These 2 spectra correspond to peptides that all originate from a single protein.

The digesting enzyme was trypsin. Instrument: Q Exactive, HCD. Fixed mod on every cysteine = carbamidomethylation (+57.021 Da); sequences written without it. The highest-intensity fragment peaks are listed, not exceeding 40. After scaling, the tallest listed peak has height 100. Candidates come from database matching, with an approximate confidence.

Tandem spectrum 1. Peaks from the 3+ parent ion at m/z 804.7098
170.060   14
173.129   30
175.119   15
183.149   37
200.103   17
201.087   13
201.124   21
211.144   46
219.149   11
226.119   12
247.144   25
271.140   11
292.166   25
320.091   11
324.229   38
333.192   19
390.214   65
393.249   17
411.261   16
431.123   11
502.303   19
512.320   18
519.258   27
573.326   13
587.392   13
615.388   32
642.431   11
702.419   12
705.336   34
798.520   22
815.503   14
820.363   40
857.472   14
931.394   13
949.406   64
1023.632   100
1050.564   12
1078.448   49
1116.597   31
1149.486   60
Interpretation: KYPIISIEDGM[Oxidation]AEEDWEGWK
Posterior probability: 0.99
Peaks accounted for: y2 333.192, y3 390.214, y4 519.258, y5 705.336, y6 820.363, y7 949.406, y8 1078.448, y9 1149.486, b2 292.166, b4 502.303, b5 615.388, b6 702.419, b7 815.503, b10 1116.597, y7-18 931.394, a5 587.392, int(IS-28) 173.129, int(PI-28) 183.149, int(AE) 201.087, int(IS) 201.124, int(PI) 211.144, int(DGM[Oxidation]) 320.091, int(PII) 324.229, int(PIIS) 411.261

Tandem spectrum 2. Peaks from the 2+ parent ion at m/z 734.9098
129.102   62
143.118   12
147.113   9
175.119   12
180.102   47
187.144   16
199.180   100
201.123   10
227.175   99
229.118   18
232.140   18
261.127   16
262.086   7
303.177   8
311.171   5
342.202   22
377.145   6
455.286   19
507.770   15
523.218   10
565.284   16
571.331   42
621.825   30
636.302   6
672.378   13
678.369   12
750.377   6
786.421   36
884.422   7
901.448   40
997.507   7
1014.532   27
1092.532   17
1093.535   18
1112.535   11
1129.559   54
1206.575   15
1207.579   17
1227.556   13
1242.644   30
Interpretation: LLIDLDNTPNKGR
Posterior probability: 0.99
Peaks accounted for: y1 175.119, y2 232.140, y5 571.331, y6 672.378, y7 786.421, y8 901.448, y9 1014.532, y9^2 507.770, y10 1129.559, y10^2 565.284, y11 1242.644, y11^2 621.825, y12^2 678.369, b2 227.175, b4 455.286, y8-17 884.422, y9-17 997.507, y10-17 1112.535, a2 199.180, int(ID-28) 201.123, int(ID) 229.118, int(LID) 342.202

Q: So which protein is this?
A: Enolase (eno, F4LQU7, Tepidanaerobacter acetatoxydans).

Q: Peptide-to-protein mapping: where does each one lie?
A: LLIDLDNTPNKGR (93-105), KYPIISIEDGMAEEDWEGWK (278-297).

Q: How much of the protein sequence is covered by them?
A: Coverage 8% (33/428 residues).